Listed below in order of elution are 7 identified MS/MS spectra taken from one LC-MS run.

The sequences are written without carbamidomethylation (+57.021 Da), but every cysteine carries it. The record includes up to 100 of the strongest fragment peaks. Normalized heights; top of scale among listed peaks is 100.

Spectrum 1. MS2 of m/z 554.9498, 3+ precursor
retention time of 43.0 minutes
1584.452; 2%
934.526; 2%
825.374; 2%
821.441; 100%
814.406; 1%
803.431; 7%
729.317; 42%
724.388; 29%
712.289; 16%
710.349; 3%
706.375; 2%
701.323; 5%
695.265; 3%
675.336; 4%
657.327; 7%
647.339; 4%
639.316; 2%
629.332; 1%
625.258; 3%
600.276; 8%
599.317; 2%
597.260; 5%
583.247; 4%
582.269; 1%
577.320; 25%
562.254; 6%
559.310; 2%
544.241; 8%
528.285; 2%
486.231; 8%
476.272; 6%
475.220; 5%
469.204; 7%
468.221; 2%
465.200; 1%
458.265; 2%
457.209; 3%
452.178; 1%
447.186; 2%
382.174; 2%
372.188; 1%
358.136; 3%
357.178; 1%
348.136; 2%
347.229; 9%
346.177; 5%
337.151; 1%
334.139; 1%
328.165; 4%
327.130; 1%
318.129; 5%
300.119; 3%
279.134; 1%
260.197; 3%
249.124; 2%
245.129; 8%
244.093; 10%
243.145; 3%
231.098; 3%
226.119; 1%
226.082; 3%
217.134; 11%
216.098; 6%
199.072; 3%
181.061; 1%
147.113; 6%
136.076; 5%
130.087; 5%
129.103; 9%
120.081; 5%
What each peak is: 147.113 is y1 +K, 260.197 is y2 +L, 347.229 is y3 +S, 476.272 is y4 +E, 577.320 is y5 +T, 724.388 is y6 +F, 821.441 is y7 +P, 934.526 is y8 +L, 244.093 is b2 +NE, 358.136 is b3 +N, 486.231 is b4 +K, 600.276 is b5 +N, 729.317 is b6 +E, 129.103 is y1-H2O, 130.087 is y1-NH3, 458.265 is y4-H2O, 559.310 is y5-H2O, 706.375 is y6-H2O, 803.431 is y7-H2O, 226.082 is b2-H2O, 468.221 is b4-H2O, 469.204 is b4-NH3, 582.269 is b5-H2O, 583.247 is b5-NH3, 712.289 is b6-NH3, 825.374 is b7-NH3, 216.098 is a2, 701.323 is a6, 217.134 is internal-PF-CO, 231.098 is internal-TE, 243.145 is internal-NK, 245.129 is internal-PF, 249.124 is internal-FT, 300.119 is internal-TES-H2O, 318.129 is internal-TES, 328.165 is internal-PFT-H2O, 346.177 is internal-PFT, 357.178 is internal-NEL, 372.188 is internal-ENK, 465.200 is internal-FTES, 475.220 is internal-PFTE, 562.254 is internal-PFTES, 675.336 is internal-PFTESL, 120.081 is imm. F
Sequence: NENKNELPFTESLK (99%)
Intensity explained: 85%
Cleavages seen: 12 of 13
Protein: 2,3-bisphosphoglycerate-dependent phosphoglycerate mutase (gpmA, A0A0B7GTS8)
Protein positions: 139-152
Residues the ladder does not order: N1-E2

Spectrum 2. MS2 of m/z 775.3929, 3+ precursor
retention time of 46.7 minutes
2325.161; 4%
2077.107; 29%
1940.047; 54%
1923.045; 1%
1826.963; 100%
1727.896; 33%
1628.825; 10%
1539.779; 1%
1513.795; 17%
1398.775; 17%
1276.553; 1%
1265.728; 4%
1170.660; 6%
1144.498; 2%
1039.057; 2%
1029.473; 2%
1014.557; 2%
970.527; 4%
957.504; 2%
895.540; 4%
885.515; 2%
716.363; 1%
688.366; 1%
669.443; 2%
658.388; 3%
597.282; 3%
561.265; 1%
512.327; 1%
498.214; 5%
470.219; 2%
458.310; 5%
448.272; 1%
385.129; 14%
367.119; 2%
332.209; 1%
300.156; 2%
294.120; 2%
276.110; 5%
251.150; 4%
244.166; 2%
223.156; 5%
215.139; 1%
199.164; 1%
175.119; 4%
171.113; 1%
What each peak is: 175.119 is y1 +R, 458.310 is y4 +GII, 658.388 is y6 +AE, 885.515 is y8 +QV, 1014.557 is y9 +E, 1170.660 is y10 +R, 1398.775 is y12 +VE, 1513.795 is y13 +D, 1628.825 is y14 +D, 1727.896 is y15 +V, 1826.963 is y16 +V, 1940.047 is y17 +I, 970.527 is y17(2+), 2077.107 is y18 +H, 1039.057 is y18(2+), 385.129 is b3 +SCH, 498.214 is b4 +I, 597.282 is b5 +V, 367.119 is b3-H2O, 470.219 is a4, 171.113 is internal-VA, 223.156 is internal-HI-CO, 251.150 is internal-HI, 300.156 is internal-VAE
Sequence: SCHIVVDDVEREQVAEGIIR (99%)
Intensity explained: 88%
Cleavages seen: 13 of 19
Protein: Alpha/beta fold hydrolase (FUT82_12860, A0A0B7GWZ7)
Protein positions: 230-249
Residues the ladder does not order: S1-C2, V9-E10, Q13-V14, A15-E16, G17-I19

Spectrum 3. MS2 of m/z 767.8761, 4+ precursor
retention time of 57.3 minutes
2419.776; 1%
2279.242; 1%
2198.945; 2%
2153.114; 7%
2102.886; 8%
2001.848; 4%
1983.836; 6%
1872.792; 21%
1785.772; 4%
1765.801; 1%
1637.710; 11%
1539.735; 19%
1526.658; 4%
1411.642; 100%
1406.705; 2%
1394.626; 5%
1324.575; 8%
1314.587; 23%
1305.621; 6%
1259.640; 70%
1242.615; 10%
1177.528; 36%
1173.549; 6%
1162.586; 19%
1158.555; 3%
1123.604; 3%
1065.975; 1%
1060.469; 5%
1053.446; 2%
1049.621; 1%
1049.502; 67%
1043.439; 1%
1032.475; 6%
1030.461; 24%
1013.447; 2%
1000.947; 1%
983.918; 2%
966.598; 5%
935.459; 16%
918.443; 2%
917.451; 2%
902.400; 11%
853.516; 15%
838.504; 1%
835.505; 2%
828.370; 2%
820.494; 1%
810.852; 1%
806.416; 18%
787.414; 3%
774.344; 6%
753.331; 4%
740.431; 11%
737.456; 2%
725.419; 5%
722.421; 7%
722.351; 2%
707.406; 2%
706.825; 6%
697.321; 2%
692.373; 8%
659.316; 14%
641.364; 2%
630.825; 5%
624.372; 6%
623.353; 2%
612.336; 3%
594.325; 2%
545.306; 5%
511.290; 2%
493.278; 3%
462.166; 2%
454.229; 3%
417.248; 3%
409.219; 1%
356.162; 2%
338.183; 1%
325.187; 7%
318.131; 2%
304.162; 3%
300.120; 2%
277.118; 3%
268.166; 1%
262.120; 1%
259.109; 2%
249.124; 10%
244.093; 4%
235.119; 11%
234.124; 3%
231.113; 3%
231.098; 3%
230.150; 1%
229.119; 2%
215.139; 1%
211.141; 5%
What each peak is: 338.183 is y2 +YR, 409.219 is y3 +A, 659.316 is y5 +SY, 774.344 is y6 +D, 902.400 is y7 +Q, 1030.461 is y8 +Q, 1177.528 is y9 +F, 1314.587 is y10 +H, 1411.642 is y11 +P, 1526.658 is y12 +D, 1785.772 is y14 +MQ, 1872.792 is y15 +S, 2001.848 is y16 +E, 2102.886 is y17 +T, 230.150 is b2 +KT, 641.364 is b7, 740.431 is b8 +V, 853.516 is b9 +L, 966.598 is b10 +L, 1394.626 is y11-NH3, 697.321 is y11-H2O(2+), 1637.710 is y13-NH3, 1983.836 is y16-H2O, 1043.439 is y17-NH3(2+), 2198.945 is y18-NH3, 623.353 is b7-H2O, 722.421 is b8-H2O, 835.505 is b9-H2O, 215.139 is internal-LT, 231.098 is internal-TE, 235.119 is internal-PH, 244.093 is internal-QD, 268.166 is internal-PGI, 300.120 is internal-TES-H2O, 318.131 is internal-TES, 325.187 is internal-PGIG, 462.166 is internal-SMQD, 511.290 is internal-PGIGSV, 753.331 is internal-PHFQQD
Sequence: KTPGIGSVLLTESMQDPHFQQDSYAYR (99%)
Intensity explained: 50%
Cleavages seen: 18 of 26
Protein: Uncharacterized protein (FUT82_05430, A0A0B7GX56)
Protein positions: 44-70
Residues the ladder does not order: K1-T2, P3-S7, M14-Q15, S23-Y24, Y26-R27

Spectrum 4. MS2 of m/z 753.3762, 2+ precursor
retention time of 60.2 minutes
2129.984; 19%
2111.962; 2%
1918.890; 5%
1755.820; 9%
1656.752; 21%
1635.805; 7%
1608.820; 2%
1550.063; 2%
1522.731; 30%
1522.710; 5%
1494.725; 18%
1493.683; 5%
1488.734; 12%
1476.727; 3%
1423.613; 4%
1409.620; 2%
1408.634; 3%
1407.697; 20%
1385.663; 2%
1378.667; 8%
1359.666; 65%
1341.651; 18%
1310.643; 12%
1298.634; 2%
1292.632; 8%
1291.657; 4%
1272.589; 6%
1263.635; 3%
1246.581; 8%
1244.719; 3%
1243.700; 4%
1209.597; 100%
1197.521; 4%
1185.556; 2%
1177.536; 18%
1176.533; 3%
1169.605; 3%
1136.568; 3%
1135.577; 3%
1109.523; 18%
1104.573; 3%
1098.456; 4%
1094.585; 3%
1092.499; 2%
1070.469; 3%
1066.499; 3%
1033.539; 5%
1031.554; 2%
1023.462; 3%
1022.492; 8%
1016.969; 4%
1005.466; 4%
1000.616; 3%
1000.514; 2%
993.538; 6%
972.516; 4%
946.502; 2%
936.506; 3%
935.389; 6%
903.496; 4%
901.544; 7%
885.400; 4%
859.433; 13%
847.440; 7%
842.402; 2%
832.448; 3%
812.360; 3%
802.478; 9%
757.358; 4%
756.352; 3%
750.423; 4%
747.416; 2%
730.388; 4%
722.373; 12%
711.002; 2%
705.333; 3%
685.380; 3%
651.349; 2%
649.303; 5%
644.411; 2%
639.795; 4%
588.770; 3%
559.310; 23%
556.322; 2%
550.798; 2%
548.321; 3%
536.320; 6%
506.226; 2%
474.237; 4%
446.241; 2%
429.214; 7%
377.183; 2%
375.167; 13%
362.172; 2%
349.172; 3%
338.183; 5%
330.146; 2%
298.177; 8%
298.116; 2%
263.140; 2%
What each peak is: 649.303 is y6, 847.440 is y8 +VV, 946.502 is y9 +V, 1033.539 is y10 +S, 1104.573 is y11 +A, 429.214 is y4-H2O, 1359.666 is y13-H2O, 1341.651 is b13-H2O
Sequence: QSWASVVVAMQGDK (90%)
Intensity explained: 15%
Cleavages seen: 5 of 13
Protein: FMN-binding protein (FUT82_10680, A0A0B7GSV5)
Protein positions: 43-56
Residues the ladder does not order: Q1-W3, A9-K14
Likely co-fragmented peptide: IHSPIHLSNTSGDYIPNYVYDDQYIHYPLDSK, charge 5, m/z 753.77; its peaks: 338.183 is b3, 349.172 is y3, 548.321 is b5, 559.310 is y5, 685.380 is b6, 722.373 is y6, 859.433 is y7, 972.516 is y8, 1135.577 is y9, 1263.635 is y10, 1378.667 is y11, 1522.731 is b14, 1656.752 is y13, 1755.820 is y14, 1918.890 is y15, 2129.984 is y17

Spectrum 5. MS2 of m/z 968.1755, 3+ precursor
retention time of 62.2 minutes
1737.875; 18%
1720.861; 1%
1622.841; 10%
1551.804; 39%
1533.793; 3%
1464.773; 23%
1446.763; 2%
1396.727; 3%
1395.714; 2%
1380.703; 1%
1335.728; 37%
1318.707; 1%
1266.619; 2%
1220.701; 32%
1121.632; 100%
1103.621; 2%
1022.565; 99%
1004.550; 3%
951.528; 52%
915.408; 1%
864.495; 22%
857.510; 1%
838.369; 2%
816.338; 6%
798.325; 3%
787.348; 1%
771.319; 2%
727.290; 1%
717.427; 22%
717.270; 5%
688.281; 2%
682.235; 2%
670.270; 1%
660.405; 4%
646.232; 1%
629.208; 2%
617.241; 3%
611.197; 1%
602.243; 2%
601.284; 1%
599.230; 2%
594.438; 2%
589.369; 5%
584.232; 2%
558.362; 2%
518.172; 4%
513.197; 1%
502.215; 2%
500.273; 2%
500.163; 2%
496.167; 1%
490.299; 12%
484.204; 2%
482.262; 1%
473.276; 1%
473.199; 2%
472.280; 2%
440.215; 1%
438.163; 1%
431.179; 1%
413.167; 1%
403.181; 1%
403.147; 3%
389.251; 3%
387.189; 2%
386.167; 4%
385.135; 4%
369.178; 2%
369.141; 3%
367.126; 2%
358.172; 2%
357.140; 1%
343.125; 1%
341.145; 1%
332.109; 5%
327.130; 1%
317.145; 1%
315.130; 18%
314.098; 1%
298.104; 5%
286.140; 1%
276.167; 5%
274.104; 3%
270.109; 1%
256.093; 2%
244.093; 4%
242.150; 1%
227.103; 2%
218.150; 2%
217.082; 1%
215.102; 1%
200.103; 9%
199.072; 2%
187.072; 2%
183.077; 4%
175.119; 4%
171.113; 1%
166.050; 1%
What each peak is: 218.150 is y2 +AK, 558.362 is y5 +IQV, 1395.714 is y12, 171.113 is b2 +LG, 387.189 is b4 +TD, 500.273 is b5 +I, 1266.619 is b11, 369.178 is b4-H2O, 482.262 is b5-H2O, 472.280 is a5
Sequence: LGTDILLQHDCIKPEYYDAVIQVAK (90%)
Intensity explained: 3%
Cleavages seen: 7 of 24
Protein: Ascorbate-specific PTS system EIIA component (ulaC, A0A0B7GT00)
Protein positions: 27-51
Residues the ladder does not order: L1-G2, T3-D4, L6-C11, I12-K13, P14-V20, I21-V23, A24-K25

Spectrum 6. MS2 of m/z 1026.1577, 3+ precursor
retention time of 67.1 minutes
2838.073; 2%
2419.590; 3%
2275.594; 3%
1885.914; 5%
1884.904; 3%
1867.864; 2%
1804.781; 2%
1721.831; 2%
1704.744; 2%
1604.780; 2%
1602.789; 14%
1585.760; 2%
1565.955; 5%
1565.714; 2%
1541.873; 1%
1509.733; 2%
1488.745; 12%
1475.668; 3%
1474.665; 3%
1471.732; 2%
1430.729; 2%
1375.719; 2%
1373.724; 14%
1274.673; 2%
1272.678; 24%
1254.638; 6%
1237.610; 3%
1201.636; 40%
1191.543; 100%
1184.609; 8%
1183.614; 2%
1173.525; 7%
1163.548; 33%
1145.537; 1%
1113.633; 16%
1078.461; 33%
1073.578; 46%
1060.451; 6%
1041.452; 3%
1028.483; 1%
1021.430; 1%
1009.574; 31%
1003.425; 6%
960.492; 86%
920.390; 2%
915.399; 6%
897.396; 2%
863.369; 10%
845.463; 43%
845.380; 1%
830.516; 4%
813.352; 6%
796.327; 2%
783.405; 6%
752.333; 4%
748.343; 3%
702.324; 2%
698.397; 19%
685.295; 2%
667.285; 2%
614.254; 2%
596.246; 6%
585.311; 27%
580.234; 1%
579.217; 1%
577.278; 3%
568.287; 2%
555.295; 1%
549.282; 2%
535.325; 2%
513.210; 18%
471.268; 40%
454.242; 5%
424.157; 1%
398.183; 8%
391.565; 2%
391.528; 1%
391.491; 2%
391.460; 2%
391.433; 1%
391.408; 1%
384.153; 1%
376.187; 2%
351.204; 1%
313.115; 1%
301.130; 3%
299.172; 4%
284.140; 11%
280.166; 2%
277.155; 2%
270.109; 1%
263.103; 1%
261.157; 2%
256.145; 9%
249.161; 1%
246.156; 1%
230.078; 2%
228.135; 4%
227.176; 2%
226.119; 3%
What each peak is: 246.156 is y2 +AR, 471.268 is y4 +PQ, 585.311 is y5 +N, 698.397 is y6 +L, 845.463 is y7 +F, 960.492 is y8 +D, 1073.578 is y9 +I, 1201.636 is y10 +Q, 1272.678 is y11 +A, 1373.724 is y12 +T, 1488.745 is y13 +D, 1602.789 is y14 +N, 1885.914 is y16 +PW, 277.155 is b2 +YI, 577.278 is b4 +YH, 748.343 is b6 +GN, 863.369 is b7 +D, 920.390 is b8 +G, 1021.430 is b9 +T, 1078.461 is b10 +G, 1191.543 is b11 +L, 1474.665 is b13 +PW, 1804.781 is b16 +NDT, 454.242 is y4-NH3, 568.287 is y5-NH3, 1183.614 is y10-H2O, 1184.609 is y10-NH3, 1471.732 is y13-NH3, 1585.760 is y14-NH3, 1003.425 is b9-H2O, 1060.451 is b10-H2O, 1173.525 is b11-H2O, 249.161 is a2, 549.282 is a4, 1163.548 is a11, 226.119 is internal-PQ, 228.135 is internal-LN, 230.078 is internal-ND, 256.145 is internal-PW-CO, 263.103 is internal-DF, 284.140 is internal-PW, 301.130 is internal-YH, 376.187 is internal-IDF, 398.183 is internal-PWN, 424.157 is internal-HGND, 513.210 is internal-PWND, 614.254 is internal-PWNDT, 685.295 is internal-PWNDTA, 1475.668 is b13 13C
Sequence: YIYHGNDGTGLPWNDTAQIDFLNPQAR (99%)
Intensity explained: 80%
Cleavages seen: 20 of 26
Residues the ladder does not order: Y1-I2, Y3-H4, G5-N6, P12-W13, P24-Q25, A26-R27

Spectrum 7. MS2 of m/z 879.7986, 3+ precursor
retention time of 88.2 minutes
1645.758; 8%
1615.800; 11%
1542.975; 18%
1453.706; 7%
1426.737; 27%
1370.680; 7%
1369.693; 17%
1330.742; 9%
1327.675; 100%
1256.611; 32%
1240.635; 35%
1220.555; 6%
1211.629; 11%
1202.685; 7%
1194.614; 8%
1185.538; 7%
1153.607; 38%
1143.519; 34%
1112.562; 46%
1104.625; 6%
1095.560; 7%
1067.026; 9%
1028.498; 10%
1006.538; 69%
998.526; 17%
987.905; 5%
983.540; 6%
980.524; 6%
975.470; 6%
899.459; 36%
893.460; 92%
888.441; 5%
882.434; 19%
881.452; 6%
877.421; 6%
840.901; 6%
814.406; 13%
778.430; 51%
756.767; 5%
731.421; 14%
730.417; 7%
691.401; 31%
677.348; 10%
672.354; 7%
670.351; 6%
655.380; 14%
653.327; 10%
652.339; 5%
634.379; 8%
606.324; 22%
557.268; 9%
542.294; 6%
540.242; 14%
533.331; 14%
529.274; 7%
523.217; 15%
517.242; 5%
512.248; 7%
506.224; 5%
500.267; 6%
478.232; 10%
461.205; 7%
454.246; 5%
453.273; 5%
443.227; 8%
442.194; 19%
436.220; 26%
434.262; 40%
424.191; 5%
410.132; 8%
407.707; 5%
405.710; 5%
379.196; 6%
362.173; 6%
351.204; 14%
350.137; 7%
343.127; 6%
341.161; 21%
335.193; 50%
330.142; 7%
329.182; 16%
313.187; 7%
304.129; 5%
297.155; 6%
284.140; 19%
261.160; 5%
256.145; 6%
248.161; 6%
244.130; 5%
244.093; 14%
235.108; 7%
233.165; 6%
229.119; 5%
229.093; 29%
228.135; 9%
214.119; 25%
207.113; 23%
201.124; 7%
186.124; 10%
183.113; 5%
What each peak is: 248.161 is y2 +TK, 335.193 is y3 +S, 434.262 is y4 +V, 533.331 is y5 +V, 634.379 is y6 +T, 691.401 is y7 +G, 778.430 is y8 +S, 893.460 is y9 +D, 1006.538 is y10 +I, 1153.607 is y11 +F, 1240.635 is y12 +S, 1327.675 is y13 +S, 1426.737 is y14 +V, 229.093 is b2 +NN, 330.142 is b3 +T, 557.268 is b6 +GGI, 670.351 is b7 +I, 899.459 is b10 +TGA, 998.526 is b11 +V, 1112.562 is b12 +N, 1211.629 is b13 +V, 540.242 is b6-NH3, 652.339 is b7-H2O, 653.327 is b7-NH3, 881.452 is b10-H2O, 882.434 is b10-NH3, 980.524 is b11-H2O, 1194.614 is b13-NH3, 529.274 is a6, 183.113 is internal-TV-H2O, 186.124 is internal-VN-CO, 201.124 is internal-TV, 214.119 is internal-VN, 228.135 is internal-GGI, 229.119 is internal-ID, 233.165 is internal-FI-CO, 261.160 is internal-FI, 313.187 is internal-VNV, 329.182 is internal-TGGI
Sequence: NNTGGIITGAVNVVSSFIDSGTVVSTK (99%)
Intensity explained: 59%
Cleavages seen: 20 of 26
Residues the ladder does not order: G4-I6, T8-A10, T26-K27
Likely co-fragmented peptide: YADGVGPWIYM(+15.99)LIDDVHSSADAVK, charge 3, m/z 880.09; its peaks: 235.108 is b2, 350.137 is b3, 506.224 is b5, 677.348 is y7, 814.406 is y8, 1028.498 is y10, 1256.611 is y12, 1369.693 is y13

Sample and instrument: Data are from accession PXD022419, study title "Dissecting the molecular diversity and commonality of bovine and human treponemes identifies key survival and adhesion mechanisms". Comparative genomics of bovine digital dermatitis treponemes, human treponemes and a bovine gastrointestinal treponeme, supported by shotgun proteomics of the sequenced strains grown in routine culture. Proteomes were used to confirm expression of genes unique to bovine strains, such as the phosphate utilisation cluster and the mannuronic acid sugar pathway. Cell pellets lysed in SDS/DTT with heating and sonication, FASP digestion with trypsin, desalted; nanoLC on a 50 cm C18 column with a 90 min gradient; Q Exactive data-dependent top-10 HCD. The sample: organism: Treponema phagedenis; material: cell pellet. The protease used was trypsin. Tandem mass spectra were obtained on Q Exactive.